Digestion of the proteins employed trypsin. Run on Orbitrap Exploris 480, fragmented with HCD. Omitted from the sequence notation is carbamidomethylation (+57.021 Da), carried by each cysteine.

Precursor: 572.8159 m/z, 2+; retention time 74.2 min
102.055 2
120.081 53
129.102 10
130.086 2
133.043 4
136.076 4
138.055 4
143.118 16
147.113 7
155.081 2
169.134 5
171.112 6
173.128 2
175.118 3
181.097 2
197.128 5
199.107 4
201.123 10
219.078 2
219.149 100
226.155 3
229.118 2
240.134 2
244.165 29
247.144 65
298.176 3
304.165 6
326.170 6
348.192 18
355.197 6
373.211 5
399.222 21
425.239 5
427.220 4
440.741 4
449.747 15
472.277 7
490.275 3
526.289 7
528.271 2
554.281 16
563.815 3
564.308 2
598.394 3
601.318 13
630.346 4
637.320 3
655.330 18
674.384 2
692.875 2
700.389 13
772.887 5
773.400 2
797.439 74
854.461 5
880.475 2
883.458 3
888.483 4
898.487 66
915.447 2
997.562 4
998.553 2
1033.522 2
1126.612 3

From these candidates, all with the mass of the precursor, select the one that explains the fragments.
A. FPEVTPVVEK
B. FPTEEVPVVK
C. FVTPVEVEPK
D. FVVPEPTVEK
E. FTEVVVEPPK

C
Match counts for b and y ions: 2 for A, 2 for B, 13 for C, 5 for D and 3 for E.

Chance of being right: 99%
Fragment matches: 147.113 (y1), 244.165 (y2), 373.211 (y3), 472.277 (y4), 601.318 (y5), 700.389 (y6), 797.439 (y7), 399.222 (y7++), 898.487 (y8), 449.747 (y8++), 997.562 (y9), 247.144 (b2), 348.192 (b3), 129.102 (y1-H2O), 130.086 (y1-NH3), 226.155 (y2-H2O), 355.197 (y3-H2O), 880.475 (y8-H2O), 440.741 (y8-H2O++), 490.275 (y9-H2O++), 883.458 (b8-H2O), 219.149 (a2), 563.815 (precursor-H2O++), 564.308 (precursor-NH3++), 169.134 (internal-PV-CO), 171.112 (internal-TP-CO), 173.128 (internal-VT-CO), 181.097 (internal-TP-H2O), 197.128 (internal-PV), 199.107 (internal-TP), 201.123 (internal-VT), 229.118 (internal-VE), 298.176 (internal-VTP), 326.170 (internal-PVE), 425.239 (internal-PVEV), 427.220 (internal-TPVE), 554.281 (internal-PVEVE), 102.055 (immonium E), 120.081 (immonium F)